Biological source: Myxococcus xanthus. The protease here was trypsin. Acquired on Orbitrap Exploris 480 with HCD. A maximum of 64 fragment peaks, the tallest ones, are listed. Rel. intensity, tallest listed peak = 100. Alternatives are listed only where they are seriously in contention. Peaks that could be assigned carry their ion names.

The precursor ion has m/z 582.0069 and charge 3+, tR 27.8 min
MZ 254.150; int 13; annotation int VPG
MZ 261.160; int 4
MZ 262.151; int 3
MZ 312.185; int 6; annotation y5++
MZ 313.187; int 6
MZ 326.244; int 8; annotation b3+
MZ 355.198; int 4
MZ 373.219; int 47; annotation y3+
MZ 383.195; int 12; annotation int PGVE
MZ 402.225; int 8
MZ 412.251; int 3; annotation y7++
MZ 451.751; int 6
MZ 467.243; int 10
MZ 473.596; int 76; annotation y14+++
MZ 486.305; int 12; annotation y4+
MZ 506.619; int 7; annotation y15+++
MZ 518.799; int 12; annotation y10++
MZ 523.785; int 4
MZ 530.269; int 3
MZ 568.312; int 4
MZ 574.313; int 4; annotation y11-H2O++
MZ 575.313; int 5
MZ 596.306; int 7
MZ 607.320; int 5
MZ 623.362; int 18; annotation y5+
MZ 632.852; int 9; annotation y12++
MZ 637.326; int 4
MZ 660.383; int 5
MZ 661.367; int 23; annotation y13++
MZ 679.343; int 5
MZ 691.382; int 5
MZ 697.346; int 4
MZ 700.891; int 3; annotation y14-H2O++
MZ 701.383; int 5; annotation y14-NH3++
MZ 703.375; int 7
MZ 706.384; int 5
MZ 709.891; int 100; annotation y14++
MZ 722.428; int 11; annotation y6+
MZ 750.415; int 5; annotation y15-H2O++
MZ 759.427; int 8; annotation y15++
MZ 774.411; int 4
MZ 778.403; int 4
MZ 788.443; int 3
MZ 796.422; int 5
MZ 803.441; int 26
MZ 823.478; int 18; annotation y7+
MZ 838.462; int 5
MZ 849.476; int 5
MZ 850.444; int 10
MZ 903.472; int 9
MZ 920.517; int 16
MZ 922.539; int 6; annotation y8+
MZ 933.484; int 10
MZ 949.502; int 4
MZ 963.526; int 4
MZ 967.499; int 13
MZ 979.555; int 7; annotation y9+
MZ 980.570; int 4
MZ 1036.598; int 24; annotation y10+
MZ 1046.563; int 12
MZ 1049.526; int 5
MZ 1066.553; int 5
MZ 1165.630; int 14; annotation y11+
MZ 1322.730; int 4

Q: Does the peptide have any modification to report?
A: No modification to report.

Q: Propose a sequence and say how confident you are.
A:
1. LLVPGVEGGVTVHIPTR [near certain, 99%]